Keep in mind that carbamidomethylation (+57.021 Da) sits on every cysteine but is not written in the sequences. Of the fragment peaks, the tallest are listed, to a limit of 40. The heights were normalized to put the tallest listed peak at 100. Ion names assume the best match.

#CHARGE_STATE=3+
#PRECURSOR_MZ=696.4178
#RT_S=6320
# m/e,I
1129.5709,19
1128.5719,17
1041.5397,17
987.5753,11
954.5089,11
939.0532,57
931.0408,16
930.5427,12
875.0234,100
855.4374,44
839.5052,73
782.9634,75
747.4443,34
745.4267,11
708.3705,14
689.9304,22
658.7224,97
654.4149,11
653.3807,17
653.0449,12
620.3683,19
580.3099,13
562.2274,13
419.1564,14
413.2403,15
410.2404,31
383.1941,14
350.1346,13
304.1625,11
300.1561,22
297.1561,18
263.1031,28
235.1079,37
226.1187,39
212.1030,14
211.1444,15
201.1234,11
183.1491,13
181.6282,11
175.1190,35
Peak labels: y1+ +R at 175.1190, y11++ at 654.4149, y12++ +A at 689.9304, y13++ +D at 747.4443, y14++ +A at 782.9634, y15++ +L at 839.5052, y16++ +A at 875.0234, y17++ +Q at 939.0532, y18++ +P at 987.5753, y18+++ at 658.7224, b2+ +LP at 211.1444, b4+ +QA at 410.2404, y17-NH3++ at 930.5427, a2+ at 183.1491, PQ internal at 226.1187, PQA internal at 297.1561, LAD internal at 300.1561, y17-NH3++ isotope at 931.0408
First choice: LPQALADAAQLLLLERPVR (prob. 99%)
PTMs: none
Calculated monoisotopic mass: 2086.2263 Da
Share of listed intensity explained: 65%
Bond coverage: 9 of 18

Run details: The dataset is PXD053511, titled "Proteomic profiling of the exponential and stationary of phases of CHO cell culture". The biological material was derived from Cricetulus griseus. Experimental condition: strain: CHO-K1GS (non-antibody producing); material: cell pellet; medium: CD FortiCHO with 4 mM L-glutamine; treatment: cycloheximide before harvest; dose: 100 µg/ml for 5 min; time: 96 h (exponential phase). The protease here was trypsin. Acquisition details: instrument Orbitrap Eclipse, fragmentation HCD.